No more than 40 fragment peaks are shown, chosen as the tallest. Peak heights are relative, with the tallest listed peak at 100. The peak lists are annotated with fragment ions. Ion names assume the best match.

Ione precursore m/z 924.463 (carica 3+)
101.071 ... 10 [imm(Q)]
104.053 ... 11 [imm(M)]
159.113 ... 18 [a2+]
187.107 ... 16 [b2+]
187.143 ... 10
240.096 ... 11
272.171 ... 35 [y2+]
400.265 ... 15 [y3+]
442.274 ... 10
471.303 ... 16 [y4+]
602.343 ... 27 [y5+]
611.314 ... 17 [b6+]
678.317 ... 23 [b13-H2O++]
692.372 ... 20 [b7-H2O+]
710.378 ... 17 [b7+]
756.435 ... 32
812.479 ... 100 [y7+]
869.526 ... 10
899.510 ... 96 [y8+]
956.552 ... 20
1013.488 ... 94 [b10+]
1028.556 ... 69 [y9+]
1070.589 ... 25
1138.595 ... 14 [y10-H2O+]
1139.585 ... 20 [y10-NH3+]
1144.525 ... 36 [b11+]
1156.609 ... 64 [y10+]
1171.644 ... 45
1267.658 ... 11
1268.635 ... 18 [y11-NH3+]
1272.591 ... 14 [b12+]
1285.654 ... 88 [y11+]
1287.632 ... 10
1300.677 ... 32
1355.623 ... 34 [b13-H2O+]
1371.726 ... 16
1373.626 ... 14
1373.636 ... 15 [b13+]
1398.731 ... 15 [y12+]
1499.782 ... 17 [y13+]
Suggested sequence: SVISHSVTSDMQTIEQESPIMAKPR
Assignment confidence: 0.99
Calculated mass: 2770.3630 Da; Intensity explained: 79%; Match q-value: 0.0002; Precursor neutral mass: 2770.367 Da; Residues the ladder does not order: S1-V2, I3-S6, T8-D10, P19-I20, P24-R25

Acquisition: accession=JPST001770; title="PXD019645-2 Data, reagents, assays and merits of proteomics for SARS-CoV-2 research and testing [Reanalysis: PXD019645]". Digestion of the proteins employed trypsin. The instrument in this experiment was Orbitrap Fusion Lumos.